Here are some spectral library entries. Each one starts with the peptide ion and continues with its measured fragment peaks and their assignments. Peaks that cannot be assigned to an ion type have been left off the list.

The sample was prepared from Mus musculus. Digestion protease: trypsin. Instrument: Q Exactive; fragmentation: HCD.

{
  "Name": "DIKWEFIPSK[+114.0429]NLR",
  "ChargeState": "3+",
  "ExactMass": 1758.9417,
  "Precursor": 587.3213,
  "peaks": [[159.091, 32, "imm(W)"], [175.119, 54, "y1"], [201.123, 80, "a2"], [277.120, 23, "internal EF"], [316.130, 70, "internal WE"], [402.247, 57, "y3"], [405.730, 18, "y6-H2O 2+"], [414.737, 604, "y6 2+"], [463.198, 72, "internal WEF"], [543.288, 26, "b4"], [591.293, 106, "internal KWEF"], [644.383, 32, "y4"], [672.338, 154, "b5"], [731.417, 207, "y5"], [791.410, 29, "a6"], [810.461, 31, "y6-H2O"], [811.440, 29, "y6-NH3"], [819.400, 184, "b6"], [828.467, 999, "y6"]]
}
Chance of being right: 99%

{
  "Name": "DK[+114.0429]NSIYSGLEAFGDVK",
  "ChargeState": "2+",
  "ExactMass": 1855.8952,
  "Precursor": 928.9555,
  "peaks": [[129.102, 128, "y1-H2O"], [130.086, 40, "y1-NH3"], [136.075, 38, "imm(Y)"], [147.112, 135, "y1"], [246.181, 227, "y2"], [330.176, 43, "a2"], [357.188, 58, "internal K[+114.0429]N"], [358.171, 228, "b2"], [418.229, 214, "y4"], [455.189, 83, "b3-NH3"], [472.212, 284, "b3"], [559.245, 82, "b4"], [565.296, 220, "y5"], [654.318, 80, "b5-H2O"], [655.308, 67, "b5-NH3"], [672.329, 180, "b5"], [765.375, 209, "y7"], [935.481, 282, "y9"], [1022.512, 599, "y10"], [1185.577, 999, "y11"], [1385.701, 287, "y13"]]
}
Chance of being right: 99%

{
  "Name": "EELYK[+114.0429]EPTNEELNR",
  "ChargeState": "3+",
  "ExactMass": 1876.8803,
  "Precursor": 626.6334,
  "peaks": [[136.076, 446, "imm(Y)"], [175.118, 146, "y1"], [231.098, 294, "a2"], [241.081, 137, "b2-H2O"], [259.092, 393, "b2"], [289.162, 90, "y2"], [354.172, 128, "b3-H2O"], [372.188, 125, "internal K[+114.0429]E"], [402.246, 145, "y3"], [406.206, 96, "internal YK[+114.0429]"], [486.740, 128, "y8 2+"], [531.285, 124, "y4"], [660.326, 135, "y5"], [672.329, 90, "y10 2+"], [753.858, 127, "y11 2+"], [759.367, 84, "b5-H2O"], [774.371, 410, "y6"], [875.433, 87, "y7"], [954.471, 95, "y8-H2O"], [972.468, 999, "y8"], [1101.521, 239, "y9"]]
}
Chance of being right: 99%

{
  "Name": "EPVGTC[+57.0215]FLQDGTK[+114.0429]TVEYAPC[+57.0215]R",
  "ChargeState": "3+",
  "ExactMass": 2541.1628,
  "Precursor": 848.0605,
  "peaks": [[175.119, 139, "y1"], [199.108, 67, "a2"], [209.092, 59, "b2-H2O"], [308.105, 60, "internal C[+57.0215]F"], [344.191, 49, "internal TK[+114.0429]"], [365.183, 67, "b4-H2O"], [415.174, 59, "y3-NH3"], [432.202, 765, "y3"], [466.229, 199, "b5-H2O"], [503.240, 420, "y4"], [619.305, 63, "y9 2+"], [666.303, 598, "y5"], [773.325, 51, "b7-H2O"], [795.344, 999, "y6"], [886.409, 63, "b8-H2O"], [894.415, 597, "y7"], [995.461, 610, "y8"], [1395.667, 122, "y11"], [1510.686, 134, "y12"]]
}
Chance of being right: 99%